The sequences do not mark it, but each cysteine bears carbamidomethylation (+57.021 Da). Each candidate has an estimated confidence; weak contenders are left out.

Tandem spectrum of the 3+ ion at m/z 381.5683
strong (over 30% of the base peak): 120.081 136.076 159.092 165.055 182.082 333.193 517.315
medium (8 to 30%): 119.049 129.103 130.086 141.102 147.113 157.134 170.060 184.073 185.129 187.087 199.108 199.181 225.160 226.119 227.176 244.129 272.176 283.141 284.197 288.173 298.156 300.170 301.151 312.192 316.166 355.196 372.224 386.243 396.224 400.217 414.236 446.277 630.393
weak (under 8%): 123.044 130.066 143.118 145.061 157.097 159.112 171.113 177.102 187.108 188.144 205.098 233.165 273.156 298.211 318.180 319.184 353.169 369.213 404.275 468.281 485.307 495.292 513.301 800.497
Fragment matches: 147.113 -> y1 +K, 333.193 -> y2 +W, 446.277 -> y3 +L, 517.315 -> y4 +A, 630.393 -> y5 +L, 800.497 -> y7 +GL, 187.108 -> b2 +VS, 244.129 -> b3 +G, 400.217 -> b5 +VG, 513.301 -> b6 +L, 129.103 -> y1-H2O, 130.086 -> y1-NH3, 316.166 -> y2-NH3, 226.119 -> b3-H2O, 495.292 -> b6-H2O, 159.112 -> a2, 372.224 -> a5, 485.307 -> a6, 284.197 -> internal-GLL, 298.211 -> internal-LLA, 301.151 -> internal-SGVG, 159.092 -> imm W
Putative peptide: VSGVGLLALWK [0.99]
Monoisotopic mass: 1141.6859 Da | Matched intensity: 41% | Backbone bonds with an ion: 9 of 10 | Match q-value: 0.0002 | Protein: Small ribosomal subunit protein uS12 (crp-28, Q9HE74) | Protein positions: 127-137

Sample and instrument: This sample is of Neurospora crassa origin. Experimental condition: strain: FGSC 2489; genotype: wild type; medium: Vogel's salts, pre-grown on 2% sucrose; treatment: D-galacturonic acid + L-rhamnose; dose: 1 mM each; time: 2 minute. Digestion of the proteins employed trypsin. Instrument: Q Exactive.